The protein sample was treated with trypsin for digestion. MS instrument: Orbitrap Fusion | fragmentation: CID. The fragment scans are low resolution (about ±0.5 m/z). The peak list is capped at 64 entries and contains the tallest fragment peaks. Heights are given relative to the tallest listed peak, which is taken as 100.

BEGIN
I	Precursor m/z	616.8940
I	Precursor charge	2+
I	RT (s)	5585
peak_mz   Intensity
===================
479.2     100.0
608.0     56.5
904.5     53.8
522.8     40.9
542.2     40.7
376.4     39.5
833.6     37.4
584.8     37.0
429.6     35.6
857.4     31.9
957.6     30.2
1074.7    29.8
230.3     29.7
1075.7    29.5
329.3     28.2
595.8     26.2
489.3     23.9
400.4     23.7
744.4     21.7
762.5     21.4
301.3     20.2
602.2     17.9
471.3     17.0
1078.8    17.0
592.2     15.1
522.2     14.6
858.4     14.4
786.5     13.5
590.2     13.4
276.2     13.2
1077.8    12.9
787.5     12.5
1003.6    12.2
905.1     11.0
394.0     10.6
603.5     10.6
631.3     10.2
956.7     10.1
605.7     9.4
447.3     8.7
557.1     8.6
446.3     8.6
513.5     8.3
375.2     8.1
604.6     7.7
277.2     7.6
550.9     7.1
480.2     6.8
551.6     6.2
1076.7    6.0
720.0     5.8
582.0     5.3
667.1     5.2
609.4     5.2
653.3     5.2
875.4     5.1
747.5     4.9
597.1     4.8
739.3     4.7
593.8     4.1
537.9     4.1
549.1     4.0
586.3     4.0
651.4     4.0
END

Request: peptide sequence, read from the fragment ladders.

The precursor has m/z 616.8940 and charge 2+, which gives a neutral mass of 1231.773 Da.

The y ions, taken from the C-terminus, build up from water plus a proton (19.018):
y1 376.4: +357.4 = K(+229.16)
y2 489.3: +112.9 = L/I
y3 602.2: +112.9 = L/I
y4 762.5: +160.3 = C(+57.02)
y5 833.6: +71.1 = A
y6 904.5: +70.9 = A
End of the y ladder to MH+: 328.3 = V with the terminal +229.16

b ions in order from the N-terminus, measured from a proton (1.007):
b1 329.3: +328.3 = V with the terminal +229.16
b2 400.4: +71.1 = A
b3 471.3: +70.9 = A
b4 631.3: +160.0 = C(+57.02)
b5 744.4: +113.1 = L/I
b6 857.4: +113.0 = L/I
Last b ion to MH+ minus water: 357.4 = K(+229.16)

Matched peptide: [TMT6plex]-VAAC[Carbamidomethyl]LLK[TMT6plex]. Calculated mass: 1231.773 Da. The masses do not tell L from I, so that choice is not read from the ladders.

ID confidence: almost certain, 99%
Ion assignments:
| m/z | ion |
|---|---|
| 301.3 | a1 |
| 329.3 | b1 |
| 376.4 | y1 |
| 400.4 | b2 |
| 471.3 | b3 |
| 489.3 | y2 |
| 602.2 | y3 |
| 608.0 | precursor-H2O²⁺ |
| 631.3 | b4 |
| 744.4 | b5 |
| 762.5 | y4 |
| 833.6 | y5 |
| 857.4 | b6 |
| 858.4 | b6+i |
| 904.5 | y6 |